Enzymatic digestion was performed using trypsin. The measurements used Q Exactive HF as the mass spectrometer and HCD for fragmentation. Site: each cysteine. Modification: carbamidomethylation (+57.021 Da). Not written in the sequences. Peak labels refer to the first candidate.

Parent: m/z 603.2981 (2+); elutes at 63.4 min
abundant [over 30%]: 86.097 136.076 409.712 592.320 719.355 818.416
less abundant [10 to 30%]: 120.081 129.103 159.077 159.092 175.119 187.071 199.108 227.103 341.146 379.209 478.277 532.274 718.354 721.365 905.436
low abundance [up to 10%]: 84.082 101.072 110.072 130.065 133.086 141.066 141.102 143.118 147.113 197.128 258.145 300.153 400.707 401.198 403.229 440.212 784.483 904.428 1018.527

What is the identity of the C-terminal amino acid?
R, that is, arginine.

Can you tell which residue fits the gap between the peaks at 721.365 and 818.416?
The interval measures 97.051 and matches proline (P), residue mass 97.053.

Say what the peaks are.
  175.12 y(1) +R
  379.21 y(3) +GF
  478.28 y(4) +V
  592.32 y(5) +N
  721.37 y(6) +E
  818.42 y(7) +P
  409.71 y(7)²⁺
  400.71 y(7)-H2O²⁺
  401.20 y(7)-NH3²⁺
  197.13 a(2)
  199.11 PE-CO internal
  227.10 PE internal
  341.15 PEN internal
  440.21 PENV internal
  86.10 Imm-L/I
  101.07 Imm-Q
  120.08 Imm-F
  136.08 Imm-Y

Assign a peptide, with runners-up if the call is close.
1) (pyro)-QLYPENVGFR, probability 99%

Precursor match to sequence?
Since the calculated m/z is 603.3011, the error works out to -5.0 ppm.

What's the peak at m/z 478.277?
For m/z 478.277, the assignment is y(4): the last 4 residues (VGFR), charge 1+.

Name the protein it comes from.
Zinc metalloprotease (VDGE_09960, A0A444RYJ4), residues 222 to 231; the same sequence is also encoded elsewhere (other genes: 1).